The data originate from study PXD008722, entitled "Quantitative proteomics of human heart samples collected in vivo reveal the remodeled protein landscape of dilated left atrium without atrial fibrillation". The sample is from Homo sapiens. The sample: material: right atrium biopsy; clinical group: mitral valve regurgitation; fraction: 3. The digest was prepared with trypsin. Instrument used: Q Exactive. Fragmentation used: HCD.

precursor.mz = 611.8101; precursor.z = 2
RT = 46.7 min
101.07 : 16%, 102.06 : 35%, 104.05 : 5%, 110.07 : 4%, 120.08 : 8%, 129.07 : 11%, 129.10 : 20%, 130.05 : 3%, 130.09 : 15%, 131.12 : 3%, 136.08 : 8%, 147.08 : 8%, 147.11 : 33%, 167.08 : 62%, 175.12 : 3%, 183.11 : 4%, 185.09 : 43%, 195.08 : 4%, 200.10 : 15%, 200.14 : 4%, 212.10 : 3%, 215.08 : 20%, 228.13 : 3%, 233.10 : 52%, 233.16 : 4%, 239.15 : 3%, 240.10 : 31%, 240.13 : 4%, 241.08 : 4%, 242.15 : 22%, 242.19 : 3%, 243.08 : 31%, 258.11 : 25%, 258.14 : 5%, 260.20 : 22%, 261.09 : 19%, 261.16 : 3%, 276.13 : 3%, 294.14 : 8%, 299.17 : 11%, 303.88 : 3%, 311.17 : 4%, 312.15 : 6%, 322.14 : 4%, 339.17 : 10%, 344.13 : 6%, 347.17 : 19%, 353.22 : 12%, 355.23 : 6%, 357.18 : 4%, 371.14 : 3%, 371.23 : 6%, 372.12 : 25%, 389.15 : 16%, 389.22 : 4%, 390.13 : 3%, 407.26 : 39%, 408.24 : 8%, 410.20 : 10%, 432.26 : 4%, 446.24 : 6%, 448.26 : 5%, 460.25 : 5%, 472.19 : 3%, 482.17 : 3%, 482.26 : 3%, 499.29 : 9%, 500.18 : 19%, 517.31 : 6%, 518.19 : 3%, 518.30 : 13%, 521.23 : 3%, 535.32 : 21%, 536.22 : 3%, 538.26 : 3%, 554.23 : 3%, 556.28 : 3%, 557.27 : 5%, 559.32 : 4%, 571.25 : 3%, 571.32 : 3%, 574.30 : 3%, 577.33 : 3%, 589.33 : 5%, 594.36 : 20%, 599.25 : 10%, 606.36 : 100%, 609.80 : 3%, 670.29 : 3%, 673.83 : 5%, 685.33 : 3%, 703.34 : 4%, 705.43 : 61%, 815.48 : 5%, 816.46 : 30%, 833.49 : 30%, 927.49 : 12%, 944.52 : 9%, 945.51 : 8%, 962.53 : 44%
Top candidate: Q[Deamidated]MEQVAQFLK
Estimated confidence: 99%
Elemental formula: C54H87N13O17S; Intensity explained: 69%; Bonds covered: 8 of 9; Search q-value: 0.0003; Protein's organism: Homo sapiens; Observed mass: 1221.606 Da
Explained peaks:
Imm-Q 101.07
a1 102.06
Imm-M 104.05
Imm-F 120.08
y1-H2O 129.10
y1-NH3 130.09
y1 147.11
internal AQ 200.10
internal QV-CO 200.14
internal QV 228.13
a2 233.10
internal FL-CO 233.16
internal EQ-H2O 240.10
y2-H2O 242.19
b2-H2O 243.08
internal EQ 258.11
y2 260.20
b2 261.09
internal FL 261.16
internal QF 276.13
internal QVA 299.17
internal EQV-H2O 339.17
internal AQF 347.17
y6++ 353.22
internal EQV 357.18
internal MEQ-H2O 371.14
b3-H2O 372.12
internal MEQ 389.15
internal QFL 389.22
b3 390.13
y3 407.26
internal VAQF 446.24
internal AQFL 460.25
b4-H2O 500.18
y4-H2O 517.31
b4 518.19
y4-NH3 518.30
y4 535.32
y5-NH3 589.33
b5-H2O 599.25
y5 606.36
b6-H2O 670.29
y6 705.43
y7-NH3 816.46
y7 833.49
y8-H2O 944.52
y8-NH3 945.51
y8 962.53